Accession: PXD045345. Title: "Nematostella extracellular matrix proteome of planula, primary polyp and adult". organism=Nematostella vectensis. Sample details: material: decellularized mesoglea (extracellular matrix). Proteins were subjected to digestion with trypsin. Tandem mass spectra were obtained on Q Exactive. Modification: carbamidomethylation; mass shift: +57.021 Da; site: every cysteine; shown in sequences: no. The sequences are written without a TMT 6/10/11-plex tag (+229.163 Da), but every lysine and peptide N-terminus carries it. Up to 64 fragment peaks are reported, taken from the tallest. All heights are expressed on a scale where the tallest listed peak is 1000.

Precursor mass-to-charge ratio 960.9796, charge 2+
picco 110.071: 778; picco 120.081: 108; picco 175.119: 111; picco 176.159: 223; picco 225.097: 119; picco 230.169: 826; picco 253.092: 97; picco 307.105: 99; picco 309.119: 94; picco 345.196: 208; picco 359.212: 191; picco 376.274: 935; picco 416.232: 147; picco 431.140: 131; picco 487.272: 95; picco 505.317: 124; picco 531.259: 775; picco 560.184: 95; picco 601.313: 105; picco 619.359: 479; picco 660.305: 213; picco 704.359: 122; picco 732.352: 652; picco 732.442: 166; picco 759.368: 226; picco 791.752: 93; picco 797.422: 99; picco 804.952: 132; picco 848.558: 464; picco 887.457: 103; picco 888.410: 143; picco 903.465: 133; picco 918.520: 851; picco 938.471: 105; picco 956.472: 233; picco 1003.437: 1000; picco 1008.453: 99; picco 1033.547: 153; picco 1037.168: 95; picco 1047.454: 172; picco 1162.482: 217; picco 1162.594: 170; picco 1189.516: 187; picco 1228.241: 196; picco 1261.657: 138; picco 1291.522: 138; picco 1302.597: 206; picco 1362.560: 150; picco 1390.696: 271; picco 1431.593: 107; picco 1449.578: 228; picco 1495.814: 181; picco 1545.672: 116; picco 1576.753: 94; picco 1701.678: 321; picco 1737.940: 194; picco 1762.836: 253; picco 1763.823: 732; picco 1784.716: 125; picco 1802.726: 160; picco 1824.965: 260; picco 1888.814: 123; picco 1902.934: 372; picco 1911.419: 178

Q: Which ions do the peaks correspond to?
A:
ion	m/z
y1	376.274
y2	505.317
y8	1261.657
y9	1390.696
y11	1576.753
b1	345.196
b2	416.232
b3	531.259
b4	660.305
b11	1545.672
tag ion	230.169

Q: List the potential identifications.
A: DADEYAVEYMEK (0.90)

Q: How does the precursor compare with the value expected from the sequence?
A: Expected m/z 960.9687; deviation +11.3 ppm.

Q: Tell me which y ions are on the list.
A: y1, y2, y8, y9 and y11.